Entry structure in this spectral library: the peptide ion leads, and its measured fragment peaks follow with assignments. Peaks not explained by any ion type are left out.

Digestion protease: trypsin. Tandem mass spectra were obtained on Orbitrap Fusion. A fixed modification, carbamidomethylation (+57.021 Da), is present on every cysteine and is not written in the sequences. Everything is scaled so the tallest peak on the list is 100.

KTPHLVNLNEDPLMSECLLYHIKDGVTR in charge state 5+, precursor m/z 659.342
[175.119]=12 (y1)
[183.149]=25 (internal-PL-28)
[211.144]=12 (internal-PL)
[230.150]=11 (b2)
[359.120]=13 (internal-NED)
[377.111]=12 (internal-SEC)
[395.732]=16 (b7^2+)
[432.256]=57 (y4)
[452.274]=12 (b8^2+)
[453.573]=12 (b12^3+)
[463.264]=26 (y8^2+)
[464.262]=12 (b4)
[509.296]=17 (b9^2+)
[544.795]=32 (y9^2+)
[547.282]=19 (y5)
[565.305]=12 (b10-17^2+)
[573.817]=15 (b10^2+)
[601.336]=28 (y10^2+)
[622.324]=18 (b11-18^2+)
[622.820]=34 (b11-17^2+)
[631.329]=100 (b11^2+)
[675.377]=46 (y6)
[679.855]=36 (b12^2+)
[736.397]=28 (b13^2+)
[737.894]=49 (y12^2+)
[788.461]=51 (y7)
[802.416]=21 (y13^2+)
[802.918]=26 (y13^2+ isotope)
[845.932]=97 (y14^2+)
[911.451]=68 (y15^2+)
[925.521]=53 (y8)
[1016.510]=12 (y17^2+)
[1088.583]=44 (y9)
[1201.671]=11 (y10)
[1202.671]=12 (y10 isotope)
[1261.649]=13 (b11)
P(correct): 99%

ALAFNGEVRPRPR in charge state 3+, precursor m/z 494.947
[120.081]=6 (immonium F)
[157.109]=2 (y1-18)
[157.133]=61 (a2)
[185.128]=27 (b2)
[256.165]=5 (b3)
[272.172]=3 (y2)
[382.238]=2 (y6-17^2+)
[390.750]=9 (y6^2+)
[409.893]=4 (y10^3+)
[433.573]=6 (y11^3+)
[433.908]=7 (y11^3+ isotope)
[471.269]=3 (y12^3+)
[471.602]=5 (y12^3+ isotope)
[483.783]=7 (y8^2+)
[525.326]=4 (y4)
[532.291]=8 (y9-17^2+)
[540.804]=16 (y9^2+)
[605.331]=4 (y10-18^2+)
[605.826]=13 (y10-17^2+)
[614.339]=36 (y10^2+)
[640.852]=11 (y11-18^2+)
[641.345]=44 (y11-17^2+)
[649.857]=100 (y11^2+)
[697.889]=2 (y12-17^2+)
[706.399]=7 (y12^2+)
P(correct): 99%

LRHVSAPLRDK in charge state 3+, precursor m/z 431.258
[129.102]=53 (y1-18)
[253.165]=45 (b2-17)
[288.174]=50 (b5-18^2+)
[297.179]=59 (b5^2+)
[314.692]=32 (y5^2+)
[332.699]=22 (b6^2+)
[407.251]=100 (b3)
[531.325]=50 (y4)
[628.379]=93 (y5)
[699.416]=30 (y6)
[786.447]=41 (y7)
P(correct): 99%

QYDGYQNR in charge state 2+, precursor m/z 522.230
[136.075]=32 (immonium Y)
[175.119]=87 (y1)
[264.133]=21 (a2)
[274.117]=19 (b2-18)
[390.129]=17 (b3-17)
[417.220]=45 (y3)
[513.225]=100 (precursor-18^2+)
[637.303]=74 (y5)
[752.332]=79 (y6)
P(correct): 99%

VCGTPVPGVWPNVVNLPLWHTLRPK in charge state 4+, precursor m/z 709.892
[155.081]=15 (internal-PG)
[159.092]=100 (immonium W)
[212.103]=37 (internal-PN)
[226.155]=18 (y2-18)
[254.150]=31 (internal-VPG)
[311.171]=31 (internal-PNV)
[418.176]=14 (b4)
[515.228]=14 (b5)
[574.340]=21 (y9^2+)
[595.349]=14 (y15^3+)
[595.684]=18 (y15^3+ isotope)
[596.286]=19 (b6-18)
[614.297]=25 (b6)
[614.398]=19 (y5)
[637.369]=16 (internal-PNVVNL)
[687.903]=15 (y11^2+)
[737.437]=18 (y12^2+)
[737.939]=25 (y12^2+ isotope)
[751.459]=27 (y6)
[768.372]=18 (b8)
[786.973]=18 (y13^2+)
[843.993]=17 (y14^2+)
[867.440]=34 (b9)
[884.009]=18 (y15-17^2+)
[892.520]=76 (y15^2+)
[1147.673]=67 (y9)
[1374.800]=16 (y11)
P(correct): 99%